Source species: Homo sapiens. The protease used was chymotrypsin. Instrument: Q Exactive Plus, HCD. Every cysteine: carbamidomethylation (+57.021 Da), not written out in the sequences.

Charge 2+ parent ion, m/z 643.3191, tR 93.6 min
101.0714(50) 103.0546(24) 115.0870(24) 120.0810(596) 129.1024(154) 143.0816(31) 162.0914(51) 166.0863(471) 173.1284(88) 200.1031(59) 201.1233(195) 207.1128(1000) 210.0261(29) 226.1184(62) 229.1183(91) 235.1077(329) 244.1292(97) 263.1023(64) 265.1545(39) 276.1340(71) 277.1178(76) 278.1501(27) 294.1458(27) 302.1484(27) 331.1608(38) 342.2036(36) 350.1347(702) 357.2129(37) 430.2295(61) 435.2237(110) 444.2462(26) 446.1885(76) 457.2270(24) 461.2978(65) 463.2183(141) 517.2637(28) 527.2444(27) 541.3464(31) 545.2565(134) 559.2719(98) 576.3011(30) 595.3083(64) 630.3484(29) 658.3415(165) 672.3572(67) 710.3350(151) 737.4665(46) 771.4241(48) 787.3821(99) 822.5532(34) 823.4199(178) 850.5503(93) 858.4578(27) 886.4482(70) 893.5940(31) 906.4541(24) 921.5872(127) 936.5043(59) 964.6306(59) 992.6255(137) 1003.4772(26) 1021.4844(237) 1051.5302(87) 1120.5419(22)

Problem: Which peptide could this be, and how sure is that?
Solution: SFDIIDKSDVF [99%]

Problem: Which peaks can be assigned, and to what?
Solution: Imm-F at 120.0810 | y1+ at 166.0863 | internal DI-CO at 201.1233 | a2+ at 207.1128 | internal DI at 229.1183 | b2+ at 235.1077 | internal DK at 244.1292 | internal FD at 263.1023 | y2+ at 265.1545 | internal DKS at 331.1608 | internal DII at 342.2036 | b3+ at 350.1347 | internal IDK at 357.2129 | internal KSDV at 430.2295 | a4+ at 435.2237 | internal IDKS at 444.2462 | internal DKSD at 446.1885 | internal DIID at 457.2270 | b4+ at 463.2183 | y9-H2O++ at 517.2637 | b5+ at 576.3011 | y5+ at 595.3083 | y6+ at 710.3350 | y7+ at 823.4199 | b8+ at 906.4541 | y8+ at 936.5043 | b9-H2O+ at 1003.4772 | b9+ at 1021.4844 | y9+ at 1051.5302 | b10+ at 1120.5419

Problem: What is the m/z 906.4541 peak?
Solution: That peak, m/z 906.4541, is b8+: the first 8 residues (SFDIIDKS), charge 1+.

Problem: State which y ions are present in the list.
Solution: y1, y2, y5, y6, y7, y8 and y9.

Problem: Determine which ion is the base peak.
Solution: The m/z 207.1128 peak is a2+, meaning the first 2 residues (SF), charge 1+, minus CO.